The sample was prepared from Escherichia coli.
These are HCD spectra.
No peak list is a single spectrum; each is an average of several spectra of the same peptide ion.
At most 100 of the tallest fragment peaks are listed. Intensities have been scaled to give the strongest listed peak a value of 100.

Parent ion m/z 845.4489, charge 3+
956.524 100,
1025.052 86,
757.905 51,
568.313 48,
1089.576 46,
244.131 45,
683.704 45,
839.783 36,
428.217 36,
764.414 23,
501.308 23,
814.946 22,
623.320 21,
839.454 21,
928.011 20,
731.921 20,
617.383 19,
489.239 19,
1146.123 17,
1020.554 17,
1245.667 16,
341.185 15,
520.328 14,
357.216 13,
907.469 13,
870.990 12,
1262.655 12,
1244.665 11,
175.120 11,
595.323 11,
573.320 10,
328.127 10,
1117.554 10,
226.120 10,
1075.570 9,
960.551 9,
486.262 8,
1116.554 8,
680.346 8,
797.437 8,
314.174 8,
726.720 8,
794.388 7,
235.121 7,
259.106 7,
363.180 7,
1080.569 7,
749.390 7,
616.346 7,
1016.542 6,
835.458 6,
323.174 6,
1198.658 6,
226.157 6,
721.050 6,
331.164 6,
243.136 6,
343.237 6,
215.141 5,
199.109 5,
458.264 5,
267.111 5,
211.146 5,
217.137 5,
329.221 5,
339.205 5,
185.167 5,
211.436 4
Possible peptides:
- SGVLEHGNILPGERDLSQLTGVSR (prob. 0.99)
Elemental formula: C107H180N34O37
Theoretical neutral mass: 2533.3249 Da
Bonds covered: 12 of 23
From protein: HTH-type transcriptional regulator GgaR (ggaR, P0ACM5)
Identified fragments:
175.12	y(1)
211.15	int(LP)
215.14	int(LT)
226.12	b(3)-H2O
243.14	int(LE)
244.13	b(3)
267.11	int(EH)
329.22	a(4)
339.21	b(4)-H2O
357.22	b(4)
458.26	a(5)
486.26	b(5)
595.32	a(6)
616.35	y(11) 2+
623.32	b(6)
680.35	b(7)
749.39	y(14)-NH3 2+
757.91	y(14) 2+
764.41	y(21) 3+
794.39	b(8)
797.44	y(22) 3+
839.45	parent-H2O 3+
839.78	parent-NH3 3+
870.99	y(16) 2+
907.47	b(9)
928.01	y(17) 2+
956.52	y(18) 2+
960.55	y(9)
1016.54	y(19)-NH3 2+
1020.55	b(10)
1025.05	y(19) 2+
1080.57	y(20)-H2O 2+
1089.58	y(20) 2+
1146.12	y(21) 2+